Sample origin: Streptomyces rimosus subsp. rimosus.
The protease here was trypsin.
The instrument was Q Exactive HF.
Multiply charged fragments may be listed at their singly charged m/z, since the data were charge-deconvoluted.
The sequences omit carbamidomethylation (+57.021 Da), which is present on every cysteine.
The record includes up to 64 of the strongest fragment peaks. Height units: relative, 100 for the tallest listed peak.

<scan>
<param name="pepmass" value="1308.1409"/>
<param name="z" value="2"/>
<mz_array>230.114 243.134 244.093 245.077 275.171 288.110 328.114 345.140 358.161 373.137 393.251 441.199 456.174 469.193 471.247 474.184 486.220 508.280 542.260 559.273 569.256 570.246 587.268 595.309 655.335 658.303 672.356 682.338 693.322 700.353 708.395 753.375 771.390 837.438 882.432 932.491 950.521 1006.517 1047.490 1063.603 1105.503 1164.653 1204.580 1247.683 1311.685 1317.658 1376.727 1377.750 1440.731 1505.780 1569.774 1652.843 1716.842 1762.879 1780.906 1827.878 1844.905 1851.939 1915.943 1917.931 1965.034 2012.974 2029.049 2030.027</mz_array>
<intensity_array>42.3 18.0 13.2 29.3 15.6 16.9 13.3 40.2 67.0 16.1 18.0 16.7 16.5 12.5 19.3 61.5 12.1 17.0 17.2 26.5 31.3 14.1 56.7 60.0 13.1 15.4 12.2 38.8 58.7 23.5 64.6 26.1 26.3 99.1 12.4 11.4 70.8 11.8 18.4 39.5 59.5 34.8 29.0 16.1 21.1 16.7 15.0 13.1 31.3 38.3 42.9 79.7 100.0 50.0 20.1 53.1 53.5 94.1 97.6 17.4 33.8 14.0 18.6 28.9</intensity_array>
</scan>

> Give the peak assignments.
393.251 = y3 +FVK | 508.280 = y4 +D | 595.309 = y5 +S | 708.395 = y6 +L | 837.438 = y7 +E | 950.521 = y8 +I | 1063.603 = y9 +L | 1164.653 = y10 +T | 1311.685 = y11 +M(ox) | 1440.731 = y12 +E | 1569.774 = y13 +E | 1716.842 = y14 +F | 1844.905 = y15 +Q | 1915.943 = y16 +A | 230.114 = b2 +TQ | 345.140 = b3 +D | 474.184 = b4 +E | 587.268 = b5 +L | 700.353 = b6 +L | 771.390 = b7 +A | 1247.683 = y11-CH4SO | 1376.727 = y12-CH4SO | 1505.780 = y13-CH4SO | 1652.843 = y14-CH4SO | 1780.906 = y15-CH4SO | 1827.878 = y15-NH3 | 1851.939 = y16-CH4SO | 1965.034 = y17-CH4SO | 328.114 = b3-NH3 | 456.174 = b4-H2O | 569.256 = b5-H2O | 570.246 = b5-NH3 | 682.338 = b6-H2O | 753.375 = b7-H2O | 559.273 = a5 | 672.356 = a6 | 243.134 = EL internal | 244.093 = QD internal | 245.077 = DE internal | 358.161 = DEL internal | 373.137 = QDE internal | 471.247 = DELL internal | 486.220 = QDEL internal

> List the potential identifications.
TQDELLAQFEEM(ox)TLIELSDFVK - very strong